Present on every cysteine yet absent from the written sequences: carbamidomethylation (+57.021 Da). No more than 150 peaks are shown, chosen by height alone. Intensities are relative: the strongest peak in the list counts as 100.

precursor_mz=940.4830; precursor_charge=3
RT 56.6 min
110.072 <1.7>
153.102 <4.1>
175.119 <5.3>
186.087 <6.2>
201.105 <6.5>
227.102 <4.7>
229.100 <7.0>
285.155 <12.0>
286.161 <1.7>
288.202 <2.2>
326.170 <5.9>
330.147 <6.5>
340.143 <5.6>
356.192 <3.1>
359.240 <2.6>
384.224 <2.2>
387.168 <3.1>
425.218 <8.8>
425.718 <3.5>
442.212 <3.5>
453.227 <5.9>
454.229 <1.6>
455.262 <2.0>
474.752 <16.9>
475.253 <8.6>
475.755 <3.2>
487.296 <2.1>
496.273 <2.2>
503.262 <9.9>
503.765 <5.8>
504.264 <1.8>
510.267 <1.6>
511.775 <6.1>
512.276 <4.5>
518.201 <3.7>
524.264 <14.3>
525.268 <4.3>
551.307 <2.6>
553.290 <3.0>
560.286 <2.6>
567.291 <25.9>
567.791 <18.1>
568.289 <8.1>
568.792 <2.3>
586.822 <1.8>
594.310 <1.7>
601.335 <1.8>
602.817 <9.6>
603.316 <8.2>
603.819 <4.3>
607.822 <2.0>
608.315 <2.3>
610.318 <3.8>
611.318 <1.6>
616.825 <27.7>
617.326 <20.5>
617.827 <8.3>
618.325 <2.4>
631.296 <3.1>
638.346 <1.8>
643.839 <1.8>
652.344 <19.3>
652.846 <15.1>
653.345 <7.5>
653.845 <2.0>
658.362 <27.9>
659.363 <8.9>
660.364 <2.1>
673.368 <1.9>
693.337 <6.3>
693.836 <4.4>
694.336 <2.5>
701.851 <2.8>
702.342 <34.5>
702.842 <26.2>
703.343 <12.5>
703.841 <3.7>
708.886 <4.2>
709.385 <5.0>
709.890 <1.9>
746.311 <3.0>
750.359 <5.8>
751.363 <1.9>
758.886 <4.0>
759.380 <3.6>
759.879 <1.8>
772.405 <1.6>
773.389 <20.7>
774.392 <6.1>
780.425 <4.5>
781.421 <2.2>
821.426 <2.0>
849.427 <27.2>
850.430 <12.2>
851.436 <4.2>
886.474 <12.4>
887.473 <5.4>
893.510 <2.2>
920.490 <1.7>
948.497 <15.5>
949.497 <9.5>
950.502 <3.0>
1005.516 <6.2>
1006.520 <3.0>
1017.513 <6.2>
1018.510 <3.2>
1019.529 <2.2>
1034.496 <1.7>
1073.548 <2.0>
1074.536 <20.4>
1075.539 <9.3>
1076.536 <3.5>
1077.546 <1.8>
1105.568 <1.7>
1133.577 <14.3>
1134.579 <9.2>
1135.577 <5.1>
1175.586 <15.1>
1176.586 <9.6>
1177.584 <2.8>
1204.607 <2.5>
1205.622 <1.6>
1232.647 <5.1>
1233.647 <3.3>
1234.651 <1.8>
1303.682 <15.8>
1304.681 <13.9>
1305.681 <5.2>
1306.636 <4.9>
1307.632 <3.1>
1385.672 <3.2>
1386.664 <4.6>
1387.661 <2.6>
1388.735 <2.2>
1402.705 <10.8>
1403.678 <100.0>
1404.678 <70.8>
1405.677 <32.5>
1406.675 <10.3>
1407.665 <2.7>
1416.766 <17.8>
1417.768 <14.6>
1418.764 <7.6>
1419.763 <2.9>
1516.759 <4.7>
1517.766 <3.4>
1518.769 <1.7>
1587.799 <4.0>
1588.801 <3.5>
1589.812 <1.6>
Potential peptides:
1) MAHIAPEVVGQVAIPMTGMIN[Deamidated]GNQAIR: 0.99
Share of listed intensity explained: 89%
Taxon: Homo sapiens
Observed mass: 2818.427 Da
Order not shown by the fragments: M1-H3, P6-E7, P15-M16
Identified fragments: 110.07 is H immonium | 175.12 is y1 | 186.09 is internal-GQ | 201.11 is internal-PM-CO | 227.10 is internal-PE | 229.10 is internal-PM | 285.16 is internal-VGQ | 286.16 is internal-VGQ iso1 | 288.20 is y2 | 326.17 is internal-PEV | 330.15 is internal-PMT | 340.14 is b3 | 356.19 is internal-GQVA | 359.24 is y3 | 384.22 is internal-VVGQ | 387.17 is internal-PMTG | 425.22 is b8++ | 425.72 is b8++ iso1 | 453.23 is b4 | 454.23 is b4 iso1 | 474.75 is b9++ | 475.25 is b9++ iso1 | 475.76 is b9++ iso2 | 487.30 is y4 | 496.27 is a5 | 503.26 is b10++ | 503.77 is b10++ iso1 | 504.26 is b10++ iso2 | 524.26 is b5 | 525.27 is b5 iso1 | 567.29 is b11++ | 567.79 is b11++ iso1 | 568.29 is b11++ iso2 | 568.79 is b11++ iso3 | 601.34 is y5 | 607.82 is b12-H2O++ | 608.32 is b12-NH3++ | 610.32 is internal-PEVVGQ | 611.32 is internal-PEVVGQ iso1 | 616.83 is b12++ | 617.33 is b12++ iso1 | 617.83 is b12++ iso2 | 618.33 is b12++ iso3 | 631.30 is internal-PMTGMI | 652.34 is b13++ | 652.85 is b13++ iso1 | 653.35 is b13++ iso2 | 653.85 is b13++ iso3 | 658.36 is y6 | 659.36 is y6 iso1 | 660.36 is y6 iso2 | 693.34 is y13-H2O++ | 693.84 is y13-H2O++ iso1 | 694.34 is y13-H2O++ iso2 | 702.34 is y13++ | 702.84 is y13++ iso1 | 703.34 is y13++ iso2 | 703.84 is y13++ iso3 | 708.89 is b14++ | 709.39 is b14++ iso1 | 709.89 is b14++ iso2 | 750.36 is b7 | 751.36 is b7 iso1 | 758.89 is y14++ | 773.39 is y7 | 774.39 is y7 iso1 | 849.43 is b8 | 850.43 is b8 iso1 | 851.44 is b8 iso2 | 886.47 is y8 | 887.47 is y8 iso1 | 948.50 is b9 | 949.50 is b9 iso1 | 950.50 is b9 iso2 | 1005.52 is b10 | 1006.52 is b10 iso1 | 1017.51 is y9 | 1018.51 is y9 iso1 | 1074.54 is y10 | 1075.54 is y10 iso1 | 1076.54 is y10 iso2 | 1077.55 is y10 iso3 | 1133.58 is b11 | 1134.58 is b11 iso1 | 1135.58 is b11 iso2 | 1175.59 is y11 | 1176.59 is y11 iso1 | 1177.58 is y11 iso2 | 1232.65 is b12 | 1233.65 is b12 iso1 | 1234.65 is b12 iso2 | 1303.68 is b13 | 1304.68 is b13 iso1 | 1305.68 is b13 iso2 | 1385.67 is y13-H2O | 1386.66 is y13-H2O iso1 | 1387.66 is y13-H2O iso2 | 1403.68 is y13 | 1404.68 is y13 iso1 | 1405.68 is y13 iso2 | 1406.68 is y13 iso3 | 1416.77 is b14 | 1417.77 is b14 iso1 | 1418.76 is b14 iso2 | 1419.76 is b14 iso3 | 1516.76 is y14 | 1517.77 is y14 iso1 | 1518.77 is y14 iso2 | 1587.80 is y15 | 1588.80 is y15 iso1 | 1589.81 is y15 iso2

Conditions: Sampled organism(s): Homo sapiens. Method used for fragmentation: HCD.